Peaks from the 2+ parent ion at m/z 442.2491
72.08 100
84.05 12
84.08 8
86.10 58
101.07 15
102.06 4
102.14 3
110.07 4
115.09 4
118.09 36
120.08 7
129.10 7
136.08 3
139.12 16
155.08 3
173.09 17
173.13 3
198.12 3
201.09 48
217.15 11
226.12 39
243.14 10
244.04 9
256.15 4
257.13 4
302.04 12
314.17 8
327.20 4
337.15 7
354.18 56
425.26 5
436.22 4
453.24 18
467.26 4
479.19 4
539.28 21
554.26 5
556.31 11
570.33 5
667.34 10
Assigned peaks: y(1) +V 118.09 | y(2) +V 217.15 | y(5) +PQQ 570.33 | b(2) +AE 201.09 | b(3) +L 314.17 | b(5) +PQ 539.28 | b(6) +Q 667.34 | y(3)-H2O 327.20 | a(2) 173.09 | internal PQ-CO 198.12 | internal PQ 226.12 | internal QQ 257.13 | internal PQQ 354.18 | internal PQQV 453.24 | internal LPQQ 467.26 | V immonium 72.08 | E-H2O immonium 84.05 | L/I immonium 86.10 | Q immonium 101.07 | E immonium 102.06
First choice: AELPQQVV
ID confidence: 0.60
Also possible: AEIPQQVV, 0.40
Neutral mass: 882.484 Da

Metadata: The sample originates from Homo sapiens. Conditions of this sample: extract: MHC class I immunoprecipitated peptides. No digest: the peptides were measured without adding a protease. The spectra were recorded on orbitrap.